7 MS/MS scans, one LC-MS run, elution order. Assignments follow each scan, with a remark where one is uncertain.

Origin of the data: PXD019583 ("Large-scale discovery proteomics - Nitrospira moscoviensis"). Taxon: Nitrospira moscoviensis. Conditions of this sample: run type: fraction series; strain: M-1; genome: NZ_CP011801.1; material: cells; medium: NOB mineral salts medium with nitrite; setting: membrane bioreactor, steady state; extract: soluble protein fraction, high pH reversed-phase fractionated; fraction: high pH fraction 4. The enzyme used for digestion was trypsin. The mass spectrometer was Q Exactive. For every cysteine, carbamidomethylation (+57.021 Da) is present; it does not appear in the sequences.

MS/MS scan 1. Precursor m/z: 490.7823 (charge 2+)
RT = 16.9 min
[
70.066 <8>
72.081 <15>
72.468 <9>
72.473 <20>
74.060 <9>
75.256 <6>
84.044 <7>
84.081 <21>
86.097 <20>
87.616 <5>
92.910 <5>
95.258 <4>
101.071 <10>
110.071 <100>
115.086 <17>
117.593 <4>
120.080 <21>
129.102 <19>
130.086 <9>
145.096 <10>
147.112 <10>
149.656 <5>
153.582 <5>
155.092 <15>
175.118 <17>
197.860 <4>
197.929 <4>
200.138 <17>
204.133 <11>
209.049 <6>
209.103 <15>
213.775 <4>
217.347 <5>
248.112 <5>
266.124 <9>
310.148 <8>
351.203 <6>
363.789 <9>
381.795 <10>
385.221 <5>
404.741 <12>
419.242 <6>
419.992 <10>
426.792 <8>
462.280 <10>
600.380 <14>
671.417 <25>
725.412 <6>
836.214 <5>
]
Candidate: TAHAALGLAR - fairly confident, 90%
Assigned peaks: 110.071 -> imm H, 671.417 -> y7, 86.097 -> imm L/I, 175.118 -> y1, 600.380 -> y6, 404.741 -> y8^2, 145.096 -> a2, 74.060 -> a1, 310.148 -> b3

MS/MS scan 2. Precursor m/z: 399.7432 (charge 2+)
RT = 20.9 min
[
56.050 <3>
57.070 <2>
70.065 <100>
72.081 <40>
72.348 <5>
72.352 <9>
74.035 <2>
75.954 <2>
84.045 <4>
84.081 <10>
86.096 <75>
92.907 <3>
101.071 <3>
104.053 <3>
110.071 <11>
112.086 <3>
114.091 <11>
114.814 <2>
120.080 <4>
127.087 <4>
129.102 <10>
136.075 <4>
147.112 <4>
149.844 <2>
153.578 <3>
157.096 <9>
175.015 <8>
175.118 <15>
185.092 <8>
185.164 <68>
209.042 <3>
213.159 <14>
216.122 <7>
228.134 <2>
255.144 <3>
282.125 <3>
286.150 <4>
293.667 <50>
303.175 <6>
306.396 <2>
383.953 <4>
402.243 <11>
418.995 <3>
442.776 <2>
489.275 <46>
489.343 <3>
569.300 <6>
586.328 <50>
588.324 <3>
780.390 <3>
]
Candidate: LVPSVQR - confident, 98%
Assigned peaks: 70.065 -> imm P, 86.096 -> imm L/I, 185.164 -> a2, 293.667 -> y5^2, 586.328 -> y5, 489.275 -> y4, 72.081 -> imm V, 175.118 -> y1, 213.159 -> b2, 402.243 -> y3, 157.096 -> PS-CO internal, 185.092 -> PS internal, 569.300 -> y5-NH3, 303.175 -> y2, 84.045 -> imm Q-NH3, 286.150 -> y2-NH3, 101.071 -> imm Q, 112.086 -> imm R-NH3, 228.134 -> VQ internal

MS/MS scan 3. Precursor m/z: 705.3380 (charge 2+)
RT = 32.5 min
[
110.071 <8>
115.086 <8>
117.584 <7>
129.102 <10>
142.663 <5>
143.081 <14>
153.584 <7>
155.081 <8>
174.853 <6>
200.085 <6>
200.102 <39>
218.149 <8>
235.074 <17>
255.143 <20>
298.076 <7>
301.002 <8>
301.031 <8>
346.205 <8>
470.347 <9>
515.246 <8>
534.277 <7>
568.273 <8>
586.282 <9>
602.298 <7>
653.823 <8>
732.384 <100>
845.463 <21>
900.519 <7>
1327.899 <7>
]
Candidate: AAGMSM[Oxidation]IPTSTGAAK - leaning, 80%; else AAGM[Oxidation]SMIPTSTGAAK - doubtful, 5%
Assigned peaks (top candidate): 732.384 -> y8, 200.102 -> b3, 845.463 -> y9, 235.074 -> SM[Oxidation] internal, 143.081 -> b2, 129.102 -> y1-H2O, 115.086 -> a2, 346.205 -> y4, 515.246 -> PTSTGA internal, 218.149 -> y2, 534.277 -> y6

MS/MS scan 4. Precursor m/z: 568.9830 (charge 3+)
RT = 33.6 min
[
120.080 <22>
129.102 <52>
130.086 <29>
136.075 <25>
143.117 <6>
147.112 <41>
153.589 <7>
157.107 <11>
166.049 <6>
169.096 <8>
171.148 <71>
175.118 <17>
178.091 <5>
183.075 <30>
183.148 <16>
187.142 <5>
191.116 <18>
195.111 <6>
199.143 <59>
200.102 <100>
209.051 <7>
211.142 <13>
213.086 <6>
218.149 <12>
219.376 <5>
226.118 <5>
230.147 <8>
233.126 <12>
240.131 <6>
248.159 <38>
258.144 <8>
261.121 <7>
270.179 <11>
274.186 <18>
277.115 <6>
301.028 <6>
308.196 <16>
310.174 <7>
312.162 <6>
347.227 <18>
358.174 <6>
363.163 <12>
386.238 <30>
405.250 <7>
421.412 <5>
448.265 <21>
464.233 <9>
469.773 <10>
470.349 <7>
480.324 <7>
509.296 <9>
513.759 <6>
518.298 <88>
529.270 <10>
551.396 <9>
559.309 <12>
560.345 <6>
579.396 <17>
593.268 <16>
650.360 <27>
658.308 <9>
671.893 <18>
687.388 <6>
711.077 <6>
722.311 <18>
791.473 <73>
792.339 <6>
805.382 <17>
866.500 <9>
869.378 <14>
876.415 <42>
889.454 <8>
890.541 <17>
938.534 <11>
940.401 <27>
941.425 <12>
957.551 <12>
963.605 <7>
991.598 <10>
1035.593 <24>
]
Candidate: AQYPPLPPGAQAKPAAK - fairly confident, 90%
Assigned peaks: 200.102 -> b2, 518.298 -> y11^2, 129.102 -> y1-H2O, 147.112 -> y1, 183.075 -> b2-NH3, 386.238 -> y4, 130.086 -> y1-NH3, 136.075 -> imm Y, 1035.593 -> y11, 448.265 -> y14^3, 671.893 -> y14^2, 308.196 -> PPL internal, 218.149 -> y2, 363.163 -> b3, 938.534 -> y10, 469.773 -> y10^2, 405.250 -> PPLP internal, 240.131 -> PAA internal, 358.174 -> YPP internal, 226.118 -> PGA internal
Further peaks fit a co-eluting peptide: VVAFEEAM[Oxidation]AR, charge 2, m/z 569.78; its peaks: 175.118 -> y1, 199.143 -> b2, 270.179 -> b3, 593.268 -> y5, 722.311 -> y6, 869.378 -> y7

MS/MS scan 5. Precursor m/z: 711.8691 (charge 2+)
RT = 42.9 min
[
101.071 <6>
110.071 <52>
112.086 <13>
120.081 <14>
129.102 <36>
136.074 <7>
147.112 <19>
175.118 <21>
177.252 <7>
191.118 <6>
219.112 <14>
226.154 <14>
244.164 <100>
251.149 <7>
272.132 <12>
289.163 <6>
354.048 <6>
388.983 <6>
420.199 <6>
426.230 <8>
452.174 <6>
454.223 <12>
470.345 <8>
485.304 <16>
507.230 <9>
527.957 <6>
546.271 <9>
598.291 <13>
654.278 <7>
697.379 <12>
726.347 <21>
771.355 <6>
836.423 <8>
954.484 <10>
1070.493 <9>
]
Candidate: FALHEQPDAGLPK - confident, 99%
Assigned peaks: 244.164 -> y2, 110.071 -> imm H, 129.102 -> y1-H2O, 726.347 -> b6, 147.112 -> y1, 485.304 -> y5, 120.081 -> imm F, 226.154 -> y2-H2O, 219.112 -> b2, 598.291 -> b5, 454.223 -> PDAGL internal, 697.379 -> y7, 954.484 -> y9, 546.271 -> y10^2, 251.149 -> LH internal, 191.118 -> a2, 101.071 -> imm Q

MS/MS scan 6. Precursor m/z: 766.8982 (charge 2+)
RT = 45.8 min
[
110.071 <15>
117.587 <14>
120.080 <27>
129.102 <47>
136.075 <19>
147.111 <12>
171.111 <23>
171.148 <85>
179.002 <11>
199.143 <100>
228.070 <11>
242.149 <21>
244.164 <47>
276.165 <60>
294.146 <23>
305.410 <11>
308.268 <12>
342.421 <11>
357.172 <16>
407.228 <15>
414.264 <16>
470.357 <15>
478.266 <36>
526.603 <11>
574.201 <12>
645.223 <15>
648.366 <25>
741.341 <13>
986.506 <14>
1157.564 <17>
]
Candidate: VVIGADSDQAVAIM[Oxidation]K - fairly confident, 90%
Assigned peaks: 199.143 -> b2, 171.148 -> a2, 129.102 -> y1-H2O, 478.266 -> y4, 648.366 -> y6, 294.146 -> y2, 242.149 -> IGA internal, 1157.564 -> y12-CH4SO, 414.264 -> y4-CH4SO, 357.172 -> IGAD internal, 407.228 -> y3, 147.111 -> y1

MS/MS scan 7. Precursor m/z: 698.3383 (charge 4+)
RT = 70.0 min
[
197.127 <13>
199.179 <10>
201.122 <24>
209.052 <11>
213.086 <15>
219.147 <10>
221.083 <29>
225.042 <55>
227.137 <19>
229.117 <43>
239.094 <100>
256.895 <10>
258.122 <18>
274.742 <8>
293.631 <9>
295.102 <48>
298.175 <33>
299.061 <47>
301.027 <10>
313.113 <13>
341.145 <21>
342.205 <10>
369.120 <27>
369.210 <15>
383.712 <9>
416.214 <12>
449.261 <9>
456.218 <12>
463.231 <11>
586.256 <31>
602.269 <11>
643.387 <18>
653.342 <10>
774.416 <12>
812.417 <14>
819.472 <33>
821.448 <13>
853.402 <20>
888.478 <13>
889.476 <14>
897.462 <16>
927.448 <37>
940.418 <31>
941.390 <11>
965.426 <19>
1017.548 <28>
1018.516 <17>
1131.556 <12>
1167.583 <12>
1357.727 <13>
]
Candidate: QRGEDIIDFGMGNPDQPTPPHIVEK - fairly confident, 90%
Assigned peaks: 927.448 -> b8, 819.472 -> y7, 586.256 -> b5, 812.417 -> b7, 1357.727 -> y12, 1131.556 -> b10, 293.631 -> b5^2